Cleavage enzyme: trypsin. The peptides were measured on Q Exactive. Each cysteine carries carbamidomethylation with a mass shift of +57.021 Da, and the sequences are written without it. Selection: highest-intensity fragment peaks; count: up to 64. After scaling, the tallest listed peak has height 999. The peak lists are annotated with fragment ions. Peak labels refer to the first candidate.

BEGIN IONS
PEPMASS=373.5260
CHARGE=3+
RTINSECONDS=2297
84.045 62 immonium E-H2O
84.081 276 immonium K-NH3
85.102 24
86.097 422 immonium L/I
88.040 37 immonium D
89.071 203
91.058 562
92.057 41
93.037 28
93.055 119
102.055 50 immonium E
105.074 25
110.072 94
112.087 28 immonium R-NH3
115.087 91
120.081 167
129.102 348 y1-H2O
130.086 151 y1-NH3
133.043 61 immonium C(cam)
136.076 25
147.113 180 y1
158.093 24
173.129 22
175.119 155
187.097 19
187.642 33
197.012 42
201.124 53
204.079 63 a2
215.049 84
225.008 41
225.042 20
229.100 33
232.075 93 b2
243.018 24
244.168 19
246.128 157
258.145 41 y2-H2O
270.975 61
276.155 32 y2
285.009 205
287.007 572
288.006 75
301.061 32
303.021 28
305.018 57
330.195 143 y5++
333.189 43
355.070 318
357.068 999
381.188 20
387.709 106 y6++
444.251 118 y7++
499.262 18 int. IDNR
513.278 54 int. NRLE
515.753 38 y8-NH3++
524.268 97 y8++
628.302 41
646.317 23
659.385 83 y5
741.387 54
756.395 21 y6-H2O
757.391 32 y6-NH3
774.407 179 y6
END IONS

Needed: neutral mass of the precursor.
It comes to 1117.556 Da, via (m/z − 1.00728) × 3.

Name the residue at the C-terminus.
It is lysine (K).

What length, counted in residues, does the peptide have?
It has 9 residues.

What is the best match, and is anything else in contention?
#1 ACIDNRLEK: 0.99

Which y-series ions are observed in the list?
y1, y2, y5, y6, y7 and y8.

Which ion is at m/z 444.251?
The ion at m/z 444.251 is y7++, corresponding to the last 7 residues (IDNRLEK), charge 2+.